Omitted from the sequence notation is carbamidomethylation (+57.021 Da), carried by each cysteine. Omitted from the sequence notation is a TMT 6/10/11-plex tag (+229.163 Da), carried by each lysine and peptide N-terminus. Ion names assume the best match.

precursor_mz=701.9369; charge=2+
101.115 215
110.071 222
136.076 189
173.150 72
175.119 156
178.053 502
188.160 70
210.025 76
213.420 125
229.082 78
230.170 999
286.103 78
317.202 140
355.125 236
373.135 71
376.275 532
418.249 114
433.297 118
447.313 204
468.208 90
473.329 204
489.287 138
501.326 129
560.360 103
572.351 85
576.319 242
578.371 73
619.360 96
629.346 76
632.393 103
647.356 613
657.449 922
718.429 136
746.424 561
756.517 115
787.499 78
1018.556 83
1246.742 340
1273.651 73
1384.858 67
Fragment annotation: 230.17: cleaved tag | 317.20: b1 | 376.28: y1 | 418.25: b2 | 447.31: y2 | 489.29: b3 | 576.32: b4 | 619.36: a5 | 629.35: b5-H2O | 647.36: b5 | 657.45: y4 | 718.43: a6 | 746.42: b6 | 756.52: y5
Top candidate: STASAVPLAK
Reliability: confident, 99%
Mods: only the fixed ones
Elemental formula: C57[13C]8H113N13[15N]2O18
Monoisotopic mass: 1401.8597 Da
Precursor mass error: -0.3 ppm
Share of listed intensity explained: 57%
Backbone bonds with an ion: 8 of 9
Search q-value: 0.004
Source protein: Hydroxymethylglutaryl-CoA synthase, mitochondrial (HMGCS2, P54868)
Position in protein: 37-46
Protein's organism: Homo sapiens
Termini: one end was not made by the enzyme

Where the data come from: The specimen is from Homo sapiens. Experimental condition: material: esophageal biopsy; multiplexed: Barrett's esophagus, paired adjacent normal and non-Barrett's control biopsies. The protein sample was treated with trypsin for digestion. Source instrument: Q Exactive HF-X. The peak lists were processed by MaxQuant, which moves fragments of known charge to their 1+ m/z.